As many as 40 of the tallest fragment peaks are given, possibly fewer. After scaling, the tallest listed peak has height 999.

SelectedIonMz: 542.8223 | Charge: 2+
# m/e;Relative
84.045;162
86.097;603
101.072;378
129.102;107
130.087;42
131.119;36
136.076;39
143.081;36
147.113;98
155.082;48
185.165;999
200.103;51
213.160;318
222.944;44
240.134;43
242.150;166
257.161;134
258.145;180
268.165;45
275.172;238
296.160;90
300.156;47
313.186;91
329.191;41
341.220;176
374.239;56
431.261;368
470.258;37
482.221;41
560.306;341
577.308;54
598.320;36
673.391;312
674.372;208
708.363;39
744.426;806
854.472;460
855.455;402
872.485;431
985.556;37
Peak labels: 147.113 y1 +K, 275.172 y2 +Q, 374.239 y3 +V, 431.261 y4 +G, 560.306 y5 +E, 673.391 y6 +L, 744.426 y7 +A, 872.485 y8 +Q, 213.160 b2 +VL, 341.220 b3 +Q, 129.102 y1-H2O, 130.087 y1-NH3, 257.161 y2-H2O, 258.145 y2-NH3, 854.472 y8-H2O, 855.455 y8-NH3, 185.165 a2, 200.103 internal-QA, 242.150 internal-LQ, 300.156 internal-LEG, 313.186 internal-LQA, 84.045 E-H2O immonium, 86.097 L/I immonium, 101.072 Q immonium
Peptide call: VLQALEGVQK, 99%
Mods: none
Calculated monoisotopic mass: 1083.6288 Da
Precursor mass error: +1.1 ppm
Intensity explained: 89%
Backbone bonds with an ion: 8 of 9
Source protein: Catalase-peroxidase (katG, A0A2J8CR15)
Neutral mass: 1083.630 Da
Stretches of unproven order: V1-L2

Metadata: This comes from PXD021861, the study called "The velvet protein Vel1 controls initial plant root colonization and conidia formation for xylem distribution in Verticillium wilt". Species: Verticillium dahliae JR2. Digested with trypsin. Spectra from Q Exactive HF. These are deconvoluted peaks, so an ion of higher charge, the precursor included, can appear at its 1+ m/z.